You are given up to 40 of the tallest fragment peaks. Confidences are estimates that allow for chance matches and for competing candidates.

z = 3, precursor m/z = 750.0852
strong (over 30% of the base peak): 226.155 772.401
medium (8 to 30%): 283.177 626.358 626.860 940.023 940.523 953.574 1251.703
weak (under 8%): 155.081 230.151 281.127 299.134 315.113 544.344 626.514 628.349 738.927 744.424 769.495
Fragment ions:
mz,ion
544.344,y5
769.495,y7 +PK
953.574,y9 +PS
1251.703,y13
626.358,y13^2
738.927,y15^2 +PK
940.023,y19^2
772.401,b8
283.177,int. GPK
299.134,int. PGGS
940.523,y19^2 isotope
Top candidate: SGPKPFSAPKPGGSPSPKPATKK
Probability: 90%
Modifications: none | Formula: C102H166N28O29 | Monoisotopic mass: 2247.2376 Da | Mass error: -1.7 ppm | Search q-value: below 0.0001 | Observed mass: 2247.234 Da | Order not shown by the fragments: S1-K4, P5-A8, P9-K10, P11-S14, P15-S16, P17-K18, P19-K23

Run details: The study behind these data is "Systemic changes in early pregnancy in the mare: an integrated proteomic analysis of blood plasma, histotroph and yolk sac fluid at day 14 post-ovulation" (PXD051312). Organism(s): Equus caballus. Enzymatic digestion was performed using trypsin. The peptide ions were fragmented by HCD.